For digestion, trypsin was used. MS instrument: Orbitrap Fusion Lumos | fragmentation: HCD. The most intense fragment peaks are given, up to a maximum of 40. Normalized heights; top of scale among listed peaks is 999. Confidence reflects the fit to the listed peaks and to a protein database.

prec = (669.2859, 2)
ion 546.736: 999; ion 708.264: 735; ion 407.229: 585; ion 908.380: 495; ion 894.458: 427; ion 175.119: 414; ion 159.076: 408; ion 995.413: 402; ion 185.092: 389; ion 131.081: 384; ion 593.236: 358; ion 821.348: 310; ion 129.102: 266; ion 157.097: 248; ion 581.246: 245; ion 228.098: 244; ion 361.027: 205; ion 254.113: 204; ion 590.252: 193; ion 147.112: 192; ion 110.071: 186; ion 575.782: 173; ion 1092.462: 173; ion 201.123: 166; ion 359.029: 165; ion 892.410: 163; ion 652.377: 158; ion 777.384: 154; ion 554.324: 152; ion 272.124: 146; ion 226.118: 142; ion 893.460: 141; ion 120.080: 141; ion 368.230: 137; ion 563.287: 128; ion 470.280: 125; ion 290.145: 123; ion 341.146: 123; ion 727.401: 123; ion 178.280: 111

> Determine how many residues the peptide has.
Residue count: 13.

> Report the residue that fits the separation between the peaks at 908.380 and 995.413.
Observed 87.033, residue mass 87.032, matched to serine (S).

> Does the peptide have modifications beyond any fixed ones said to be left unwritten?
No, none.

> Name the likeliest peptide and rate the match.
GTSPSSIDCAEDR
Assignment confidence: almost certain, 99%
Alternative assignments: none in contention

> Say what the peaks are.
546.736 [y10^2+], 708.264 [y6], 908.380 [y8], 175.119 [y1], 159.076 [b2], 995.413 [y9], 185.092 [int(SP)], 131.081 [a2], 593.236 [y5], 821.348 [y7], 157.097 [int(SP-28)], 581.246 [y11-18^2+], 228.098 [b3-18], 254.113 [int(SPS-18)], 590.252 [y11^2+], 1092.462 [y10], 201.123 [int(SI)], 272.124 [int(SPS)], 290.145 [y2]

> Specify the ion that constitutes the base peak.
Peak m/z 546.736 -> y10^2+: the last 10 residues (PSSIDCAEDR), charge 2+.

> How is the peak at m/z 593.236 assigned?
m/z 593.236 is labelled y5, which refers to the last 5 residues (CAEDR), charge 1+.

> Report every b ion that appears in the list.
b2.

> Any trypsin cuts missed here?
None were missed.